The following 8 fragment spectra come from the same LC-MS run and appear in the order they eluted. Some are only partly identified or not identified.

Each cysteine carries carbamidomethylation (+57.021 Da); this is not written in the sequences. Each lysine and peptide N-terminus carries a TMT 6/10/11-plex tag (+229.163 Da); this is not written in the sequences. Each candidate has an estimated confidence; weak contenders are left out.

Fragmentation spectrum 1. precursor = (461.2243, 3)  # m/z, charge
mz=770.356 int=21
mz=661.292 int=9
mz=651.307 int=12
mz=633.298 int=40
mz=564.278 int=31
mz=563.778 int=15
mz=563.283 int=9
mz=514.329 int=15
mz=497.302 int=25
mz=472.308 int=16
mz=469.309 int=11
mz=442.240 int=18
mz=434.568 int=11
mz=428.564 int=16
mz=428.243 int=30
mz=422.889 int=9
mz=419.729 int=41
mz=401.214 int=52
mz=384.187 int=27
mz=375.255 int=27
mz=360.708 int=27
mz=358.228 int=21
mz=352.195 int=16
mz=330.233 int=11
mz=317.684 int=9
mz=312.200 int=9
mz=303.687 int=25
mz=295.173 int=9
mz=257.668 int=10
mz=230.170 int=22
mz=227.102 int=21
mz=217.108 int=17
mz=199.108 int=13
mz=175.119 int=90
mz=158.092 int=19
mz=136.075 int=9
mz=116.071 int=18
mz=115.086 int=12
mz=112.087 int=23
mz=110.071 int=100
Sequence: QRHS[+79.9663]YPER
Probability correct: 99%
Chemical formula: C53[13C]4H90N18[15N]O19P
Taxon: Homo sapiens
Marked peaks:
immonium H 110.07
immonium R-NH3 112.09
immonium Y 136.08
y1-NH3 158.09
y1 175.12
internal PE-CO 199.11
internal PE 227.10
cleaved tag 230.17
b2++ 257.67
b3-NH3++ 317.68
a1 330.23
b1 358.23
b4-H3PO4++ 360.71
y3-NH3 384.19
y3 401.21
parent-H3PO4+++ 428.56
b5-H3PO4++ 442.24
b2-NH3 497.30
b2 514.33
y4 564.28
y5-H3PO4 633.30
y6-H3PO4 770.36

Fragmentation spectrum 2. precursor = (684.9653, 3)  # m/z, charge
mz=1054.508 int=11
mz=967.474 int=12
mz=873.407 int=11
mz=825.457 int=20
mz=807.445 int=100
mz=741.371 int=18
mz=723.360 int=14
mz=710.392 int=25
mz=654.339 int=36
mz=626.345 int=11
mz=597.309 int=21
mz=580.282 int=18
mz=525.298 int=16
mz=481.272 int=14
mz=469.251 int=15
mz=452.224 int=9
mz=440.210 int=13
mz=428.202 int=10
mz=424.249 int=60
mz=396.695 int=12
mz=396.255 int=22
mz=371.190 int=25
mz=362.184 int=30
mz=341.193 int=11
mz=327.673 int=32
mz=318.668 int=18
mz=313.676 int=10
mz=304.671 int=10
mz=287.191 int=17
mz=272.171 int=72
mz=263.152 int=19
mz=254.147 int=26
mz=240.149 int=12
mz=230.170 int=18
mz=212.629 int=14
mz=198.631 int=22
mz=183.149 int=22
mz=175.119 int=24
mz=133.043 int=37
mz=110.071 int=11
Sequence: GHTESCSCPLQQS[+79.9663]PR
Probability correct: 99%
Chemical formula: C76[13C]4H131N25[15N]O31PS2
Taxon: Homo sapiens
Marked peaks:
immonium H 110.07
immonium C(cam) 133.04
y1 175.12
b2++ 212.63
cleaved tag 230.17
b3-H2O++ 254.15
b3++ 263.15
y2 272.17
b1 287.19
b4-H2O++ 318.67
b4++ 327.67
y3-H3PO4 341.19
b5-H2O++ 362.18
b5++ 371.19
a2 396.26
b2 424.25
y4-H3PO4 469.25
b3 525.30
y5-H3PO4 597.31
a4 626.35
b4 654.34
y6-H3PO4 710.39
b5-H2O 723.36
b5 741.37
y7-H3PO4 807.45
y8-H3PO4 967.47
y9-H3PO4 1054.51

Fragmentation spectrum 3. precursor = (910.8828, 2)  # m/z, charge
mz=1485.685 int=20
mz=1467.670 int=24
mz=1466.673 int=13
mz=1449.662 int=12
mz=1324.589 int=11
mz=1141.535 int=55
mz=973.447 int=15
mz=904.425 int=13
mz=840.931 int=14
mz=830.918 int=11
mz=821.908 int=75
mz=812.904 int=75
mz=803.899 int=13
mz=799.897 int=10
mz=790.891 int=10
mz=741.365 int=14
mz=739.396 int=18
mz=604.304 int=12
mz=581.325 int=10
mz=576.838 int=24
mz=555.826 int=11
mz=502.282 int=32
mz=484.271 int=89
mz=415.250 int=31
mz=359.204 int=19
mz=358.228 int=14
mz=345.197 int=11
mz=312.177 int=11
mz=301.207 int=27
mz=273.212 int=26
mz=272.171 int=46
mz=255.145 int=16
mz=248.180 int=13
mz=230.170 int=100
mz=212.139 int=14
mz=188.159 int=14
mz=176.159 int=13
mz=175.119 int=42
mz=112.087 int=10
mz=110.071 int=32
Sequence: AGGS[+79.9663]PAS[+79.9663]YHGSTSPR
Probability correct: 98%
Chemical formula: C67[13C]4H112N21[15N]O30P2
Marked peaks:
immonium H 110.07
immonium R-NH3 112.09
y1 175.12
cleaved tag 230.17
y2-NH3 255.15
y2 272.17
a1 273.21
b1 301.21
b2 358.23
y3 359.20
b3 415.25
b4-H3PO4 484.27
b5-H3PO4 581.33
y6 604.30
y7 741.37
y8 904.43
y9-H3PO4 973.45
y11-H3PO4 1141.54

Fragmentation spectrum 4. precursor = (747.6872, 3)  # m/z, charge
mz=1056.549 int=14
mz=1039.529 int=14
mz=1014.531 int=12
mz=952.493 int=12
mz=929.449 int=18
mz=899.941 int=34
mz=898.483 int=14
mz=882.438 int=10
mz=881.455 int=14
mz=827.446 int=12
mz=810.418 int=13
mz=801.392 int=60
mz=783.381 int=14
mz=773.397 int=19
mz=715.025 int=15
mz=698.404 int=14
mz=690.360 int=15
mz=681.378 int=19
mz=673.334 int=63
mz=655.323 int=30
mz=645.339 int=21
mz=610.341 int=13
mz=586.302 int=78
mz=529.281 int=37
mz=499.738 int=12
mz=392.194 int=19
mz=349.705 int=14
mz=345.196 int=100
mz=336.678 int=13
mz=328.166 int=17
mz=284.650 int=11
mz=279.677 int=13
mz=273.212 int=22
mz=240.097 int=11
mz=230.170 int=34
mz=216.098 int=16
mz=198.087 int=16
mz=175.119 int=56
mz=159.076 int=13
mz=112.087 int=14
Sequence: DPSGSQQSASAAEAS[+79.9663]GGLRR
Probability correct: 95%
Chemical formula: C83[13C]4H147N29[15N]O37P
Taxon: Homo sapiens
Marked peaks:
immonium R-NH3 112.09
internal SA 159.08
y1 175.12
internal SQ-H2O 198.09
internal SQ 216.10
cleaved tag 230.17
y5++ 279.68
b1 345.20
y7-H3PO4++ 349.71
b3 529.28
b4 586.30
a5 645.34
b5-H2O 655.32
b5 673.33
y7-H3PO4 698.40
parent-H3PO4+++ 715.03
a6 773.40
b6-H2O 783.38
b6 801.39
y8-H3PO4 827.45
y9-H3PO4 898.48
y19-H3PO4++ 899.94
b7 929.45
y11-H3PO4 1056.55

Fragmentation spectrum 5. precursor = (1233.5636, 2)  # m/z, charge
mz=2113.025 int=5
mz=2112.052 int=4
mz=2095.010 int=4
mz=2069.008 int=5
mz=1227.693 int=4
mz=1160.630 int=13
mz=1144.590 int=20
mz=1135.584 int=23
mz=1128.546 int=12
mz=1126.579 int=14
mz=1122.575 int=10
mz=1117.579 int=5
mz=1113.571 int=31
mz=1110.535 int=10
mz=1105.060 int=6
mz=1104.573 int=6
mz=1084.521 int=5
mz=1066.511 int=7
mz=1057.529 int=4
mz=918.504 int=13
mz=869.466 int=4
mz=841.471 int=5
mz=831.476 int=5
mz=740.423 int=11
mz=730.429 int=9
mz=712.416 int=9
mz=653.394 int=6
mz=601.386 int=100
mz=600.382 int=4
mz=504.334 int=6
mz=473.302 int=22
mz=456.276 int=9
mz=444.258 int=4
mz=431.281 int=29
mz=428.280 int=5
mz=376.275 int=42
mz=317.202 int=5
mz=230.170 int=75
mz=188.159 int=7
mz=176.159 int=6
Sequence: SRPT[+79.9663]SEGS[+79.9663]DIESTEPQK
Probability correct: 50%
Other candidates: SRPTS[+79.9663]EGS[+79.9663]DIESTEPQK (confidence 45%)
Taxon: Homo sapiens
Marked peaks (first sequence):
cleaved tag 230.17
b1 317.20
y1 376.28
b2-NH3 456.28
b2 473.30
y2 504.33
y3 601.39
b4-H3PO4 653.39
y4-H2O 712.42
y4 730.43
b5-H3PO4 740.42
y5 831.48
b6-H3PO4 869.47
y6 918.50
y8 1160.63

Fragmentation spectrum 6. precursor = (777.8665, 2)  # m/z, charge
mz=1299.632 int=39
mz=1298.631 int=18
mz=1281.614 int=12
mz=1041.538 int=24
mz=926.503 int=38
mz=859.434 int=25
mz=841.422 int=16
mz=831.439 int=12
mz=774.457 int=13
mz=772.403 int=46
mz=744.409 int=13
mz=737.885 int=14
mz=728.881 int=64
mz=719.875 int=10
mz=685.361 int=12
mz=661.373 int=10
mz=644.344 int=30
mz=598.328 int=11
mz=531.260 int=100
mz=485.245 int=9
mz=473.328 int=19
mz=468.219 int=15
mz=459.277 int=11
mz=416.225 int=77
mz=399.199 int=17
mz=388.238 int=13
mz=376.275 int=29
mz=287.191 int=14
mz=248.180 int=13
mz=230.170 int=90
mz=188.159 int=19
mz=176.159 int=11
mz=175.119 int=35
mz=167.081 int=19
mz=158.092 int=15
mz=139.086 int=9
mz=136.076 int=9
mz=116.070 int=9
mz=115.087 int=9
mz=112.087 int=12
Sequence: GEDLQSIS[+79.9663]PGSR
Probability correct: 90%
Chemical formula: C58[13C]4H105N17[15N]O26P
Taxon: Homo sapiens
Marked peaks:
immonium R-NH3 112.09
y1-NH3 158.09
y1 175.12
cleaved tag 230.17
b1 287.19
a2 388.24
y4-NH3 399.20
y4 416.23
y5-H3PO4 485.25
b3 531.26
y6-H3PO4 598.33
b4 644.34
y7-H3PO4 685.36
parent-H3PO4++ 728.88
a5 744.41
b5 772.40
a6 831.44
b6-H2O 841.42
b6 859.43
y9-H3PO4 926.50
b8-H3PO4 1041.54

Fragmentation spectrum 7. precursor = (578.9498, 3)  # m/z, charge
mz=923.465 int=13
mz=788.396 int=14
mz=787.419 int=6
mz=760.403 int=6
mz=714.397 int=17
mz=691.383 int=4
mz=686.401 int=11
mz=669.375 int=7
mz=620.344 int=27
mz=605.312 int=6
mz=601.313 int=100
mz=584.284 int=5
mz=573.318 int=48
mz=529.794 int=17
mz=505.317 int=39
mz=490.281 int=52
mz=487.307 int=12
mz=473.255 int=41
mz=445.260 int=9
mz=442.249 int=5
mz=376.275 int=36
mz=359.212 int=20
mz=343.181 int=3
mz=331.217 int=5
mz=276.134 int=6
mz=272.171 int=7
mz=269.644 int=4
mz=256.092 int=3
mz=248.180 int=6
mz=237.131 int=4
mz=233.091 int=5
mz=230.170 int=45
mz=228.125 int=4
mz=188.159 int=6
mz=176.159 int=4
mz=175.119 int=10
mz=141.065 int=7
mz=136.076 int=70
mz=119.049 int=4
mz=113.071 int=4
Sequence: ENQIYS[+79.9663]ADEK
Probability correct: 98%
Chemical formula: C66[13C]8H118N15[15N]2O28P
Marked peaks:
immonium Y 136.08
cleaved tag 230.17
a1 331.22
b1 359.21
y1 376.28
a2 445.26
b2 473.26
y2-H2O 487.31
y2 505.32
a3 573.32
b3-NH3 584.28
b3 601.31
y3 620.34
a4 686.40
y4 691.38
b4 714.40
y5-H3PO4 760.40
y6-H3PO4 923.47

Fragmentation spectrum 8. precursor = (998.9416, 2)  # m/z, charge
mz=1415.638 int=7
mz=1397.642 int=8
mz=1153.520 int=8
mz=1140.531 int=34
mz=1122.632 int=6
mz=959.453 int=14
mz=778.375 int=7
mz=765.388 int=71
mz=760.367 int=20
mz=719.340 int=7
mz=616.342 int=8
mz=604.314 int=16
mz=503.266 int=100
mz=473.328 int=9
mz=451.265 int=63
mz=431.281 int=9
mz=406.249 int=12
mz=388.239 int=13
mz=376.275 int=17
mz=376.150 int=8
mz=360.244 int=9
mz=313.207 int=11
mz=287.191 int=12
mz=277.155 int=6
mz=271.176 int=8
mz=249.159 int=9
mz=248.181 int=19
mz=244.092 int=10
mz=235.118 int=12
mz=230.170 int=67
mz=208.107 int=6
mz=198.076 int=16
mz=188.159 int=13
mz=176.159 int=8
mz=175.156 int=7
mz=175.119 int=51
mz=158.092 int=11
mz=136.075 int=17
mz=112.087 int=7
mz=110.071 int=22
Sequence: GTNTSS[+79.9663]PYDAGADYLR
Probability correct: 55%
Other candidates: GTNTS[+79.9663]SPYDAGADYLR (confidence 20%); GTNT[+79.9663]SSPYDAGADYLR (confidence 10%)
Taxon: Homo sapiens
Marked peaks (first sequence):
immonium R-NH3 112.09
immonium Y 136.08
y1-NH3 158.09
y1 175.12
cleaved tag 230.17
internal DAG 244.09
y2-NH3 271.18
b1 287.19
a2 360.24
internal PYD 376.15
b2 388.24
y3 451.27
y7 765.39
y10 1140.53
y13-H3PO4 1397.64

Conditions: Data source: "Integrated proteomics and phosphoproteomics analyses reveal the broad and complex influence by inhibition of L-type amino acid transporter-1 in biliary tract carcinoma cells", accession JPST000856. Sampled organism(s): Homo sapiens. Sample conditions: strain: KKU-213; material: biliary tract cancer cells; extract: IMAC phosphopeptide enrichment. The sample was digested using trypsin. Spectrometer: Q Exactive.